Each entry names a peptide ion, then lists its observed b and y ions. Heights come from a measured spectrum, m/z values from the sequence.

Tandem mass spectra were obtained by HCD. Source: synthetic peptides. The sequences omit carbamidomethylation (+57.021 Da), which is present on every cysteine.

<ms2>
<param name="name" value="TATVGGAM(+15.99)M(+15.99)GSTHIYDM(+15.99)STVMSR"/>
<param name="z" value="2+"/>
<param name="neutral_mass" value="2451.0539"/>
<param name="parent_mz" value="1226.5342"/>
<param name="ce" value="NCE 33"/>
<mz>1105.465 827.375 175.119 274.140 173.092 1355.608</mz>
<intensity>1.00 0.65 0.48 0.40 0.33 0.33</intensity>
<label>"y9" "y7" "y1" "b3" "b2" "y11"</label>
</ms2>

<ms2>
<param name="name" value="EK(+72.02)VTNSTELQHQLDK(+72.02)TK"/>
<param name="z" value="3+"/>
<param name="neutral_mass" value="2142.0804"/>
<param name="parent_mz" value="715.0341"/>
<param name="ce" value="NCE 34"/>
<mz>147.113 857.934 941.505 429.234 330.166 807.410 448.277 750.389 248.160 706.873 676.388 1182.648 907.468 1069.564 804.446 563.304 591.828 1311.690 471.256 1007.526</mz>
<intensity>1.00 0.77 0.76 0.75 0.75 0.56 0.51 0.46 0.43 0.41 0.37 0.37 0.36 0.36 0.35 0.31 0.23 0.20 0.17 0.17</intensity>
<label>"y1" "y14²⁺" "y7" "b3" "b2" "y13²⁺" "y3" "y12²⁺" "y2" "y11²⁺" "y5" "y9" "y15²⁺" "y8" "y6" "y4" "y9²⁺" "y10" "y7²⁺" "y16²⁺"</label>
</ms2>

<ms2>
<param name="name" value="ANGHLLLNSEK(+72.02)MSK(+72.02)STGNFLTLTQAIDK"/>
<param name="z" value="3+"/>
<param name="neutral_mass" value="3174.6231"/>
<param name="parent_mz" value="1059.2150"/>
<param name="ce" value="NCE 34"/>
<mz>889.499 675.367 606.336 719.420 1049.537 493.252 262.140 1002.583 1249.654 446.261 1508.796 788.451 1320.716 147.113 1380.694 1421.763 574.320 833.463 380.168 1467.726 375.224 1149.651 1795.944 1667.842 1263.694 920.495 625.330</mz>
<intensity>1.00 0.93 0.85 0.74 0.72 0.72 0.67 0.65 0.60 0.59 0.52 0.49 0.48 0.40 0.38 0.35 0.34 0.30 0.29 0.28 0.27 0.27 0.15 0.15 0.13 0.12 0.10</intensity>
<label>"y8" "y6" "b6" "b7" "b10" "b5" "y2" "y9" "b11" "y4" "y14" "y7" "y12" "y1" "b12" "y13" "y5" "b8" "b4" "b13" "y3" "y10" "y16" "b14" "y11" "b9" "b11²⁺"</label>
</ms2>

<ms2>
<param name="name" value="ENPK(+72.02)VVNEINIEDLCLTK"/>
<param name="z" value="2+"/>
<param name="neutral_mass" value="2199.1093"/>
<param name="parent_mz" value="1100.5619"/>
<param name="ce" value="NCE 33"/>
<mz>244.093 541.262 739.398 248.160 640.330 147.113 361.245</mz>
<intensity>1.00 0.92 0.78 0.58 0.55 0.40 0.37</intensity>
<label>"b2" "b4" "b6" "y2" "b5" "y1" "y3"</label>
</ms2>